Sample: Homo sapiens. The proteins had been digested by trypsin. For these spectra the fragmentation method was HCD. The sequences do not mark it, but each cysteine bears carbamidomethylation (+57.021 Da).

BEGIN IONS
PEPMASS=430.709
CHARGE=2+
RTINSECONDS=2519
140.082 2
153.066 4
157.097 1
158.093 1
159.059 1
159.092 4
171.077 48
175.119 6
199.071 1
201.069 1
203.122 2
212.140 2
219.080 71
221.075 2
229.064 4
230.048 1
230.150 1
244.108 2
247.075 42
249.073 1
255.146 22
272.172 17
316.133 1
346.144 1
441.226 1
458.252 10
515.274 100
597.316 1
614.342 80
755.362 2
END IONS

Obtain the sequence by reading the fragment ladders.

The precursor appears at m/z 430.709 with charge 2+; its neutral mass is 859.403 Da.

y ladder as read from the C-terminus, with water plus a proton (19.018) as the base:
y1 175.119: +156.101 = R
y2 272.172: +97.053 = P
y3 458.252: +186.080 = W
y4 515.274: +57.022 = G
y5 614.342: +99.068 = V
From: last y ion; to: whole peptide (MH+); difference: 246.07 = a mass that would fit D + M

b series, reading in from the N-terminus, initial value a proton (1.007):
b2 247.075: +246.068 = a mass that would fit D + M
b3 346.144: +99.069 = V

The steps fix <246.068>VGWPR, where a mass stands for residues that they leave open.

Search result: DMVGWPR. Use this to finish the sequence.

Gap 246.068 -> DM (246.067)
The whole peptide comes to 859.401 Da, against 859.403 measured.

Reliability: confident
Peak annotations:
m/z 157.097: internal VG
m/z 158.093: y1-NH3
m/z 159.092: W immonium
m/z 175.119: y1
m/z 219.080: a2
m/z 229.064: b2-H2O
m/z 244.108: internal GW
m/z 247.075: b2
m/z 255.146: y2-NH3
m/z 272.172: y2
m/z 346.144: b3
m/z 441.226: y3-NH3
m/z 458.252: y3
m/z 515.274: y4
m/z 597.316: y5-NH3
m/z 614.342: y5